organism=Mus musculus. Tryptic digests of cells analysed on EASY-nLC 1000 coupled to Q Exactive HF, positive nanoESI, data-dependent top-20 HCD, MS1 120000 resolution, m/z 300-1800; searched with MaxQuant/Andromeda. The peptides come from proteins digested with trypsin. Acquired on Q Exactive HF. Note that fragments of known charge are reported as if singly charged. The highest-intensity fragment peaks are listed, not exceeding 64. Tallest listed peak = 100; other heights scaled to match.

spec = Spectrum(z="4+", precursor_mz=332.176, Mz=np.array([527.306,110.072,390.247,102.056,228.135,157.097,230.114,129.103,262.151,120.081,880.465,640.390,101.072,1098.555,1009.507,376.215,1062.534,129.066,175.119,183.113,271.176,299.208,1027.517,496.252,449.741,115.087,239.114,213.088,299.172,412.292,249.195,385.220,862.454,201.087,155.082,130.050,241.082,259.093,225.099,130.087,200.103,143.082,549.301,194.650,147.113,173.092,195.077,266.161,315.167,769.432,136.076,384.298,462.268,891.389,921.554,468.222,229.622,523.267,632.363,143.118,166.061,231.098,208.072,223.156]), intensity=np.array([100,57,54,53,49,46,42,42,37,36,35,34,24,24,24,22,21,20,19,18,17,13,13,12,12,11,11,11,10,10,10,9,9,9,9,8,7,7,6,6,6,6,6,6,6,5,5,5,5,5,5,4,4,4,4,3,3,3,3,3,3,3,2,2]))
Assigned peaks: 101.072: int. GA-CO | 102.056: imm E | 110.072: imm H | 115.087: int. AA-CO | 129.066: int. GA | 129.103: a2+ | 143.082: int. AA | 157.097: b2+ | 173.092: int. AE-CO | 175.119: y1+ | 200.103: int. GAA | 201.087: int. AE | 228.135: b3+ | 231.098: int. EE-CO | 241.082: int. EE-H2O | 259.093: int. EE | 262.151: y2+ | 266.161: int. HK | 271.176: a4+ | 299.172: b4+ | 376.215: y6-H2O++ | 385.220: y6++ | 390.247: y3+ | 449.741: y7++ | 527.306: y4+ | 640.390: y5+ | 769.432: y6+ | 880.465: y7-H2O+ | 1009.507: y8-H2O+ | 1027.517: y8+ | 1098.555: y9+
Assignment: VGAAEEELHKSR [99%]
Modifications: none
Molecular formula: C55H92N18O20
Share of listed intensity explained: 72%
Source protein: Ribosome-binding protein 1 (Rrbp1, Q99PL5)
Precursor neutral mass: 1324.675 Da
Stretches of unproven order: V1-G2